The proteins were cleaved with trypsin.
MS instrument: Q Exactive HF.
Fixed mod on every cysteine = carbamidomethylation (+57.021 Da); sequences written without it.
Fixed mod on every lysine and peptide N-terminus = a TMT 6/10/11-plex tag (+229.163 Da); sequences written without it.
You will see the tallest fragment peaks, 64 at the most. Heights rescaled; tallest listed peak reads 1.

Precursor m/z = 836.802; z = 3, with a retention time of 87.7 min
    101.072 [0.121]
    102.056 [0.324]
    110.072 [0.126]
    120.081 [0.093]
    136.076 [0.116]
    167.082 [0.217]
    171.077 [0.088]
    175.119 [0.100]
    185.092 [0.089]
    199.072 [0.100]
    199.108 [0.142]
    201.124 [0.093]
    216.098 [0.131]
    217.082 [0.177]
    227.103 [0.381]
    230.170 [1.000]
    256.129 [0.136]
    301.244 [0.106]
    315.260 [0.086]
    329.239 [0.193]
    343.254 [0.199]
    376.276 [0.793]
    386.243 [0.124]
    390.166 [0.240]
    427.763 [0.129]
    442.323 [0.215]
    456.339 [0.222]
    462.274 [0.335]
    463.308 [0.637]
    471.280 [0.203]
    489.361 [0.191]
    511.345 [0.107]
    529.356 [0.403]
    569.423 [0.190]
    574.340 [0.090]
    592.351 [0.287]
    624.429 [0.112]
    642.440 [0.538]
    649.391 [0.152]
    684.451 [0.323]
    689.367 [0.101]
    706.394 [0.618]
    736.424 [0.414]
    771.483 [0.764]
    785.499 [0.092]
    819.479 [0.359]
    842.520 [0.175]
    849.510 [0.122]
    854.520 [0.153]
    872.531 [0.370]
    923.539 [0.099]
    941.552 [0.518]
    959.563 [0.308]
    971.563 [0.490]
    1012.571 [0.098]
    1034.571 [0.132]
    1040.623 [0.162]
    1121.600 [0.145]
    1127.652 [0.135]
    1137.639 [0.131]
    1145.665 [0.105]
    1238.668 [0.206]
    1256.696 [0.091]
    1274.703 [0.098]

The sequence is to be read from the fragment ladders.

For the precursor at m/z 836.802 in charge state 3+, the neutral mass is 2507.384 Da.

With water plus a proton (19.018) as the starting point, the y ladder from the C-terminus reads:
y1 376.276: +357.258 = K(+229.16)
y2 463.308: +87.032 = S
y3 592.351: +129.043 = E
y4 706.394: +114.043 = N
y5 819.479: +113.085 = L/I
y7 1034.571: +215.092 = a gap (could be N + T, or Q + S, in either order)
y8 1121.600: +87.029 = S
Subtract the last y ion from the whole peptide (MH+): 1386.79 = an open gap

Beginning at a proton (1.007), read the b ions from the N-terminus:
b1 329.239: +328.232 = V with the terminal +229.16
b2 442.323: +113.084 = L/I
b3 529.356: +87.033 = S
b4 642.440: +113.084 = L/I
b5 771.483: +129.043 = E
b6 872.531: +101.048 = T
b7 959.563: +87.032 = S
b9 1145.665: +186.102 = a gap (could be S + V, in either order)
b10 1274.703: +129.038 = E

b 1274.703 plus y 1121.600 differs from the neutral mass plus two protons by 113.10 = L/I

Putting the steps together: VLSLETS[gap 186.102]ELS[gap 215.092]LNESK. This is not a full sequence. Each L may be isoleucine.

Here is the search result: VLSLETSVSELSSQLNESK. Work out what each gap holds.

186.102 Da is VS, whose residues add up to 186.100.
215.092 Da is SQ, whose residues add up to 215.091.
The whole peptide comes to 2507.374 Da, against 2507.384 measured.

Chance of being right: 0.99
Annotation:
- y(1), 376.276
- y(2), 463.308
- y(3), 592.351
- y(4), 706.394
- y(5), 819.479
- y(7), 1034.571
- y(8), 1121.600
- b(1), 329.239
- b(2), 442.323
- b(3), 529.356
- b(4), 642.440
- b(5), 771.483
- b(6), 872.531
- b(7), 959.563
- b(9), 1145.665
- b(10), 1274.703
- y(3)-H2O, 574.340
- y(4)-NH3, 689.367
- b(3)-H2O, 511.345
- b(4)-H2O, 624.429
- b(6)-H2O, 854.520
- b(7)-H2O, 941.552
- b(8)-H2O, 1040.623
- b(9)-H2O, 1127.652
- b(10)-H2O, 1256.696
- a(1), 301.244
- int SE-H2O, 199.072
- int LS, 201.124
- int SQ, 216.098
- int SE, 217.082
- imm Q, 101.072
- imm E, 102.056
- intact tag, 230.170